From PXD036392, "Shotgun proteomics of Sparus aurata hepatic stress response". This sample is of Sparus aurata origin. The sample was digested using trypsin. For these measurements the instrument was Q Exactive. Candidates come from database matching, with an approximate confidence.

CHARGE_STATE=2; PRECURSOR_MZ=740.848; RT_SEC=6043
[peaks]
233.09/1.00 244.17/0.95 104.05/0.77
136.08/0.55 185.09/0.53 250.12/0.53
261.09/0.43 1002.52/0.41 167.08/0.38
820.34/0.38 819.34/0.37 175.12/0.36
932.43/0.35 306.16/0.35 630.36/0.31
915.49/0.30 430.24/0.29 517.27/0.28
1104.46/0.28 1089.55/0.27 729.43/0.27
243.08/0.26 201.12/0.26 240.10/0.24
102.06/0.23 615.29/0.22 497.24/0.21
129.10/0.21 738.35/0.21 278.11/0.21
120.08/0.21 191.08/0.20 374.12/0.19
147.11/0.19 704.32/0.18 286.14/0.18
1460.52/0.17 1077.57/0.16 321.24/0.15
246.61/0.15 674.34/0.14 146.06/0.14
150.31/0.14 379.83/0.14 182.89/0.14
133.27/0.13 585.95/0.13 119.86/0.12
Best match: EMMSSGEVLSWPK (99%)
Elemental formula: C64H101N15O21S2
Explained intensity: 48%
Backbone bonds with an ion: 10 of 12
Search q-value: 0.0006
From protein: Thymidine phosphorylase (TYMP, A0A671W9R7)
Location: 118-130
Taxon: Sparus aurata
Observed mass: 1479.681 Da
Order not shown by the fragments: E1-M2, G6-E7
Peak labels: 233.09 is a2, 244.17 is y2, 104.05 is immonium M, 261.09 is b2, 1002.52 is y9, 630.36 is y5, 915.49 is y8, 430.24 is y3, 517.27 is y4, 1089.55 is y10, 729.43 is y6, 243.08 is b2-H2O, 201.12 is internal LS, 102.06 is a1, 129.10 is y1-H2O, 374.12 is b3-H2O, 147.11 is y1, 286.14 is internal GEV